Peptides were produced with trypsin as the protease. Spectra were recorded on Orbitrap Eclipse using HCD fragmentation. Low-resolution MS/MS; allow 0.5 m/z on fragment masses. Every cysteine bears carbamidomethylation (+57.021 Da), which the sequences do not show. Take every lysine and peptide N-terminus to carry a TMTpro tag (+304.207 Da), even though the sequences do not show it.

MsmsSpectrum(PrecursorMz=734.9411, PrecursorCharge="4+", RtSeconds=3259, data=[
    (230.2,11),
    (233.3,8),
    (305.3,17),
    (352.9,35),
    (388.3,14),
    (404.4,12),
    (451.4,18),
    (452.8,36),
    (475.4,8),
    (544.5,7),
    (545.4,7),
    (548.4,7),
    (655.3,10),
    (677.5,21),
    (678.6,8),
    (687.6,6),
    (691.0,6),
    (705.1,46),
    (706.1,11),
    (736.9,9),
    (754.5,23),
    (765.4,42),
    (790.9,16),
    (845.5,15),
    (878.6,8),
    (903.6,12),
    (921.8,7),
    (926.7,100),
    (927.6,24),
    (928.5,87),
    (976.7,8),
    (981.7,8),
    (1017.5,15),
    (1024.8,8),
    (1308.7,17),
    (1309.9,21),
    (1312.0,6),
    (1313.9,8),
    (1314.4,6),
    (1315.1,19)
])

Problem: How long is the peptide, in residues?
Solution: 18 residues long.

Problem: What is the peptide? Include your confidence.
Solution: VASDIWKPVLSIDAEPRK [very strong, 99%]

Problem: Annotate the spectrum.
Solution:
m/z 352.9: y3++
m/z 404.4: b1
m/z 451.4: y1
m/z 452.8: y5++
m/z 475.4: b2
m/z 544.5: b3-H2O
m/z 677.5: b4
m/z 678.6: b4 13C
m/z 687.6: y3-NH3
m/z 705.1: b7++
m/z 754.5: y14+++
m/z 765.4: y11++
m/z 845.5: y17+++
m/z 976.7: b6
m/z 1017.5: b13++

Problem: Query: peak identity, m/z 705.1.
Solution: m/z 705.1 is due to b7++, that is, the first 7 residues (VASDIWK), charge 2+.

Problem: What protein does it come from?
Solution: Chromosome alignment-maintaining phosphoprotein 1 (Champ1, Q8K327), residues 500 to 517.

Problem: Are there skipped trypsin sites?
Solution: 1 in total, after R17.